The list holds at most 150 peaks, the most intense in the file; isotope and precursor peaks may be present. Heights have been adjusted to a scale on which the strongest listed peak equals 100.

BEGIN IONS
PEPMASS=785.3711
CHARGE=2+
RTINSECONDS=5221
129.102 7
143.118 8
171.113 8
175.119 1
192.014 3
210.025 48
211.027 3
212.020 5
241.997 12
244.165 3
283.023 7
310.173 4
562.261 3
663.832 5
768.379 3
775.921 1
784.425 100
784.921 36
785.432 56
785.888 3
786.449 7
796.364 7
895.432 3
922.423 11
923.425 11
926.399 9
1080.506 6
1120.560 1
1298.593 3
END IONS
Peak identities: 310.173: y2 +YK | 562.261: y4 +HD | 796.364: y6 +AY | 895.432: y7 +V | 1080.506: y9 +NA | 1298.593: y11 +SM | 171.113: b2 +AV | 129.102: y1-H2O | 143.118: a2 | 244.165: a3
Best hit: AVTSMNAVAYHDYK
Certainty: 0.99
Chemical formula: C69H104N18O22S
Calculated mass: 1568.7293 Da
Error: -1.1 ppm
Bonds covered: 7 of 13
Organism: Pseudomonas putida
Residues the ladder does not order: A1-V2, S4-M5, N6-A7, A9-Y10, H11-D12, Y13-K14

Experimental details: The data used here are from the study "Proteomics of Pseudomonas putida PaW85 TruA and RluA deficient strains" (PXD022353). The sample was taken from Pseudomonas putida KT2440. The protein sample was treated with trypsin for digestion. These spectra were measured on LTQ Orbitrap XL.